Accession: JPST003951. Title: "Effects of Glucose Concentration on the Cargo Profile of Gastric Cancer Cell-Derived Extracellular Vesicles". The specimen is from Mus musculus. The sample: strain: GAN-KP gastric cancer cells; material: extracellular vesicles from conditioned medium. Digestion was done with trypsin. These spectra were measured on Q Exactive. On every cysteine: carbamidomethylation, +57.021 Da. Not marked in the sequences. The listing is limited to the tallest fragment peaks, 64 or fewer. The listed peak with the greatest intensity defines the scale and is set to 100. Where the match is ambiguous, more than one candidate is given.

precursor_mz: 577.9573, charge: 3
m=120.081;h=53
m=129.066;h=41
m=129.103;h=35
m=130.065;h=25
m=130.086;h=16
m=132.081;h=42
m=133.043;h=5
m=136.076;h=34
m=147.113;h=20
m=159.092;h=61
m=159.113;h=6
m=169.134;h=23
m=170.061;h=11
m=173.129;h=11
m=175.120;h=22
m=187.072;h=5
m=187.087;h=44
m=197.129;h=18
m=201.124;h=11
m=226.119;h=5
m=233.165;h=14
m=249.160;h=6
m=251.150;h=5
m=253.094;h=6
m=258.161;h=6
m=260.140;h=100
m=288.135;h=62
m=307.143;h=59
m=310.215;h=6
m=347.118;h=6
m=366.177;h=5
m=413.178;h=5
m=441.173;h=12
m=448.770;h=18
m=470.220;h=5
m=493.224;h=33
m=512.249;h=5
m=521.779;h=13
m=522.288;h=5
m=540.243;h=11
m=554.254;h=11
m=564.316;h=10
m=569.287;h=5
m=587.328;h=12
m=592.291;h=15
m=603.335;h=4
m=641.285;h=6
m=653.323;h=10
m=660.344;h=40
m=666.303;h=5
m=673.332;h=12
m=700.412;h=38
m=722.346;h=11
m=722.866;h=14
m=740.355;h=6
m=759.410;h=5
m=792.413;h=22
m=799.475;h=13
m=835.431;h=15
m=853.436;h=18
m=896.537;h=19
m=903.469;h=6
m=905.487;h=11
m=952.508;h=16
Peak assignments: {"y1": 147.113, "y2": 307.143, "y3": 493.224, "y4": 592.291, "y6": 792.413, "y7": 905.487, "y8^2+": 521.779, "y11^2+": 673.332, "y12^2+": 722.866, "b2": 288.135, "y1-H2O": 129.103, "y1-NH3": 130.086, "a2": 260.140, "internal DHL": 366.177, "internal STDH": 441.173, "imm C(cam)": 133.043, "imm W": 159.092}
Suggested sequence: TWVSTDHLSIVWCK
Probability: 99%
PTMs: only the fixed ones; Precursor mass error: +2.9 ppm; Share of listed intensity explained: 41%; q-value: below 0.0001; Taxon: Mus musculus; Observed mass: 1730.850 Da; Residues the ladder does not order: T1-W2, S4-D6, S9-I10